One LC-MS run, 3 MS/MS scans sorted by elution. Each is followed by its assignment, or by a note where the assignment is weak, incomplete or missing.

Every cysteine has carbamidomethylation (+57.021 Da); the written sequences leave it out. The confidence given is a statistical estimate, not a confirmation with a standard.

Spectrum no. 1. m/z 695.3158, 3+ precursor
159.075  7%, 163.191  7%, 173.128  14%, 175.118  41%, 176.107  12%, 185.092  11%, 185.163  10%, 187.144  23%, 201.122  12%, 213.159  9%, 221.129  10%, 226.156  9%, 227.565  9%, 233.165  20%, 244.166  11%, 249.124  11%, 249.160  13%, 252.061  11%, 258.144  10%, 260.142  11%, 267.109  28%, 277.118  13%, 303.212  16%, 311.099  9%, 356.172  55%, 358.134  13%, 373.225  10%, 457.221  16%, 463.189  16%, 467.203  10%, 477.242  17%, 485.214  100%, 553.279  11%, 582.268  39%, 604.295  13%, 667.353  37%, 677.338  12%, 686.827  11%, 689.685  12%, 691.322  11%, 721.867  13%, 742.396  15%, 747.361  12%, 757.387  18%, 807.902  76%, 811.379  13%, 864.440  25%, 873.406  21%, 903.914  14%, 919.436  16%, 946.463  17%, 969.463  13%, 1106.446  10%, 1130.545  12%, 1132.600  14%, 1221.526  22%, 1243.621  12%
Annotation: none made
First choice: not identified

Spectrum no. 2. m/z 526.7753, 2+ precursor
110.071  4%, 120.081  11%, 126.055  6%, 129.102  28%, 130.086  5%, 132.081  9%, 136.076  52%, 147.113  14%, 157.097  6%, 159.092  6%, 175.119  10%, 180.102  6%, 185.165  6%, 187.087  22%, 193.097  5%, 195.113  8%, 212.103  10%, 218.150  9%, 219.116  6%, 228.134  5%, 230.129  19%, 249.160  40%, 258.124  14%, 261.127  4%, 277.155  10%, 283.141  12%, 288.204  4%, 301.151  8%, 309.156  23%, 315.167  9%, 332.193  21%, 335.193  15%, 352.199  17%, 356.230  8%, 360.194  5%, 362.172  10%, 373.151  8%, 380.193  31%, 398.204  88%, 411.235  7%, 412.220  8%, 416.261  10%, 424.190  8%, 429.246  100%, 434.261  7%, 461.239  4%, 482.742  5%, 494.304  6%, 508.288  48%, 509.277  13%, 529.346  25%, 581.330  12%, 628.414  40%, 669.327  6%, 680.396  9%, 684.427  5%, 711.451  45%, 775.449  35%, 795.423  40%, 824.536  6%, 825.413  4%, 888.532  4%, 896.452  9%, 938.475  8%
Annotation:
136.076,immonium Y
129.102,a(2)
147.113,y(1)
896.452,y(8)
424.190,y(3)-NH3
669.327,y(5)
157.097,b(2)
130.086,y(1)-NH3
228.134,b(3)
825.413,y(7)
261.127,y(2)-NH3
First choice: GVAGVLDYMK (prob. 60%)

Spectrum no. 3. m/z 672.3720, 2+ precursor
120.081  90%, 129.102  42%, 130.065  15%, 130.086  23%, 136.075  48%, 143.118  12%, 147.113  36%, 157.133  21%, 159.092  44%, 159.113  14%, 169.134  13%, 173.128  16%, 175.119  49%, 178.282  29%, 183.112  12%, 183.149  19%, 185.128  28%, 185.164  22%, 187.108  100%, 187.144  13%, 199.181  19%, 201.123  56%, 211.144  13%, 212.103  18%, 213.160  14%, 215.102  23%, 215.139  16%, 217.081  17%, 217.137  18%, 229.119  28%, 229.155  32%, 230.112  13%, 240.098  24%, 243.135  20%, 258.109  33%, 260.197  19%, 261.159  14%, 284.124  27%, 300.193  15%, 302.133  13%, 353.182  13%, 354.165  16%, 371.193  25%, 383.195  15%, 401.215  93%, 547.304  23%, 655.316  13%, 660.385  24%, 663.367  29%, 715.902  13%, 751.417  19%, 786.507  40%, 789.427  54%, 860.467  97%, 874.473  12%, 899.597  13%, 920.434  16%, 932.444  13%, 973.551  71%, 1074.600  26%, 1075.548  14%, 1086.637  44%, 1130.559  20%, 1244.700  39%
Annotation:
860.467,y(8)
973.551,y(9)
789.427,y(7)
175.119,y(1)
1086.637,y(10)
258.109,b(2)
663.367,precursor-H2O 2+
371.193,b(3)
660.385,y(6)
240.098,b(2)-H2O
547.304,y(5)
354.165,b(3)-NH3
230.112,a(2)
353.182,b(3)-H2O
First choice: QEIIAELAAMVR (prob. 99%)
Theoretical neutral mass: 1342.7279 Da

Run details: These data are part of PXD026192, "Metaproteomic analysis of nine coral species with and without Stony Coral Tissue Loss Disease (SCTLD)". Metaproteomic survey of the coral holobiont in nine reef-building coral species sampled as apparently healthy colonies or colonies with Stony Coral Tissue Loss Disease (SCTLD), to find molecular traits of disease progression shared across species. The runs here cover six species. Recorded for this sample: organism: Dichocoenia stokesii; material: coral nubbin (tissue with skeleton). The protein sample was treated with trypsin for digestion. Instrument of acquisition: Orbitrap Fusion Lumos.